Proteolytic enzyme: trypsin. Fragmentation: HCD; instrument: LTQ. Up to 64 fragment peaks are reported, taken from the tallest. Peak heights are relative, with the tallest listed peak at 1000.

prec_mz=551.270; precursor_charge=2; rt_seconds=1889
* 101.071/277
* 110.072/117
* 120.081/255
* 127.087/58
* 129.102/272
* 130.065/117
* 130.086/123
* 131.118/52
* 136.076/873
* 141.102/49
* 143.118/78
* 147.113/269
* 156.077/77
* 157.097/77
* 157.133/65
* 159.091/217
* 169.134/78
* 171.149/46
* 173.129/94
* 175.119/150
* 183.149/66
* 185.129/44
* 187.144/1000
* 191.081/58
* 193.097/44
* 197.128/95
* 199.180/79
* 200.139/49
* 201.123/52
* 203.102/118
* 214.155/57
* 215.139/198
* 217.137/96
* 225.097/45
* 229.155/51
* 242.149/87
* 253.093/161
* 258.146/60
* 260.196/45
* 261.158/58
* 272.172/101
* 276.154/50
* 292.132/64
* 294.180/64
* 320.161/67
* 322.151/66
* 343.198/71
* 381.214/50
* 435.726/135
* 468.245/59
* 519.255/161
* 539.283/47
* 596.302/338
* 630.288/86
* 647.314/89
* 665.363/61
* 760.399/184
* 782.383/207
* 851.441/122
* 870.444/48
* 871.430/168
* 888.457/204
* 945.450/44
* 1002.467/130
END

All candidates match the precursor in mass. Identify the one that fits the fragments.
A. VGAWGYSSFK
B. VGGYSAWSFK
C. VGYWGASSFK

VGYWGASSFK (C). How many b and y ions does each candidate match? 7 for A, 6 for B and 11 for C.

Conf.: 99%
Annotation: 147.113 y1 +K | 294.180 y2 +F | 381.214 y3 +S | 468.245 y4 +S | 539.283 y5 +A | 596.302 y6 +G | 782.383 y7 +W | 945.450 y8 +Y | 1002.467 y9 +G | 157.097 b2 +VG | 320.161 b3 +Y | 130.086 y1-NH3 | 129.102 a2 | 120.081 F immonium | 136.076 Y immonium | 159.091 W immonium